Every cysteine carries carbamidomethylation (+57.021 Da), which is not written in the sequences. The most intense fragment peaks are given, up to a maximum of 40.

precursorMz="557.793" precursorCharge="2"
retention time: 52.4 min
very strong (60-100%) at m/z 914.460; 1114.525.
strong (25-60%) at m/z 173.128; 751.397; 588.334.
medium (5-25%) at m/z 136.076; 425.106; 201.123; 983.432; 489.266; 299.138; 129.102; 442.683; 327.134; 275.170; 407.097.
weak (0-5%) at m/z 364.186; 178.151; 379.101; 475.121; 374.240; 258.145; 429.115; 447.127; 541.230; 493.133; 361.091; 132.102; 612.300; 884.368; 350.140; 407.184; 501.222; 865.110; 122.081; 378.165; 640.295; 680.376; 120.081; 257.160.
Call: SIYYVDVQK
Reliability: 0.99
Other contenders: none
Modified residues: none | Theoretical neutral mass: 1113.5706 Da | Bond coverage: 6 of 8 | Species: Homo sapiens | Measured neutral mass: 1113.571 Da
Explained peaks: 129.102 (y(1)-H2O) | 136.076 (imm(Y)) | 173.128 (a(2)) | 201.123 (b(2)) | 257.160 (y(2)-H2O) | 258.145 (y(2)-NH3) | 275.170 (y(2)) | 299.138 (int(YY-CO)) | 327.134 (int(YY)) | 364.186 (b(3)) | 374.240 (y(3)) | 378.165 (int(YVD)) | 489.266 (y(4)) | 541.230 (int(YYVD)) | 588.334 (y(5)) | 751.397 (y(6)) | 914.460 (y(7))

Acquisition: organism=Homo sapiens. Conditions of this sample: strain: Jurkat; material: cells; health: T-cell acute lymphoblastic leukemia; treatment: lysis with sodium deoxycholate; dose: 0.25% (w/v); extract: HLA class I immunoprecipitation (W6/32); fraction: pooled odd fractions. The peptides were measured without protease digestion. Instrument of acquisition: Orbitrap Fusion Lumos.